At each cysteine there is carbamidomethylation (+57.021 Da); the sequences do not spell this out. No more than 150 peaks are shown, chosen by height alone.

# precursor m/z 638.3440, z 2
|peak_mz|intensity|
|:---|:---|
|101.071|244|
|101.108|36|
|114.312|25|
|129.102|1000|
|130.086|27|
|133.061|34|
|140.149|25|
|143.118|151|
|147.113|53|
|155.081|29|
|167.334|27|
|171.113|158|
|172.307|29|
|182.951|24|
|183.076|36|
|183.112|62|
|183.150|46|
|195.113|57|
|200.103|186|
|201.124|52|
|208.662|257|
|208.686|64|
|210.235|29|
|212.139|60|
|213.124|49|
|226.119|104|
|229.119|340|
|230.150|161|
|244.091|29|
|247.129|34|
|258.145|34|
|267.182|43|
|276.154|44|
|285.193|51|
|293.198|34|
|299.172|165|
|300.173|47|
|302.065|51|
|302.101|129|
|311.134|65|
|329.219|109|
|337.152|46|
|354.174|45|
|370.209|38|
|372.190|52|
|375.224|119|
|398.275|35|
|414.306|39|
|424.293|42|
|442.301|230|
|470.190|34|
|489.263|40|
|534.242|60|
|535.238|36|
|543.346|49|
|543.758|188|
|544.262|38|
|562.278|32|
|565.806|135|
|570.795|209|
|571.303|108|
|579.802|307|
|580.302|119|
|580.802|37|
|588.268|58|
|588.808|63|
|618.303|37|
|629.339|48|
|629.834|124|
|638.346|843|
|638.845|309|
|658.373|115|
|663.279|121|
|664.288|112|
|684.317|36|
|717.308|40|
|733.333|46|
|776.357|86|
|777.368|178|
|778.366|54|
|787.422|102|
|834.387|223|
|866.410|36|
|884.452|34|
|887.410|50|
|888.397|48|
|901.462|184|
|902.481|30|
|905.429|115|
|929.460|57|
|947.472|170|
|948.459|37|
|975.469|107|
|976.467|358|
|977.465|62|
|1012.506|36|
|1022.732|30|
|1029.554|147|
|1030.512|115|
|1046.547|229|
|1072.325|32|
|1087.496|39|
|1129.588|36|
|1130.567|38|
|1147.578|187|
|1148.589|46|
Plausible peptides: {"KTVITDENKEV": 0.99}
Modified residues: none; Theoretical neutral mass: 1274.6718 Da; Matched intensity: 46%; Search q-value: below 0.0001; Protein's organism: Arabidopsis thaliana; Observed mass: 1274.673 Da
Peak labels:
| m/z | ion |
|---|---|
| 101.108 | a(1) |
| 212.139 | b(2)-H2O |
| 213.124 | b(2)-NH3 |
| 229.119 | y(2)-H2O |
| 230.150 | b(2) |
| 247.129 | y(2) |
| 329.219 | b(3) |
| 354.174 | internal-ENK-H2O |
| 372.190 | internal-ENK |
| 375.224 | y(3) |
| 414.306 | a(4) |
| 424.293 | b(4)-H2O |
| 442.301 | b(4) |
| 489.263 | y(4) |
| 543.346 | b(5) |
| 570.795 | b(10)-H2O 2+ |
| 579.802 | b(10) 2+ |
| 580.302 | b(10) 2+ isotope |
| 580.802 | b(10) 2+ 2nd isotope |
| 618.303 | y(5) |
| 629.339 | parent-H2O 2+ |
| 629.834 | parent-NH3 2+ |
| 638.346 | parent 2+ |
| 638.845 | parent 2+ isotope |
| 658.373 | b(6) |
| 733.333 | y(6) |
| 787.422 | b(7) |
| 834.387 | y(7) |
| 884.452 | b(8)-NH3 |
| 901.462 | b(8) |
| 929.460 | y(8)-H2O |
| 947.472 | y(8) |
| 1029.554 | b(9) |
| 1046.547 | y(9) |
| 1129.588 | y(10)-H2O |
| 1130.567 | y(10)-NH3 |
| 1147.578 | y(10) |
| 1148.589 | y(10) isotope |
Looks chimeric with: VAQAQIEEEEK (2+), giving y(1) 147.113, b(2) 171.113, y(2) 276.154, b(3) 299.172, b(4) 370.209, y(4) 534.242, y(5) 663.279

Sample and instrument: Sample source (organism): Arabidopsis thaliana. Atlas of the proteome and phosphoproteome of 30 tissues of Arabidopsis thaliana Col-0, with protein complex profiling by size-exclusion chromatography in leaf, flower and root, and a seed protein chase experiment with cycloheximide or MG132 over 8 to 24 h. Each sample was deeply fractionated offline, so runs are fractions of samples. Experimental condition: strain: Columbia-0; genotype: wild type. Proteolysis was carried out with trypsin. Run on Q Exactive HF, fragmented with HCD.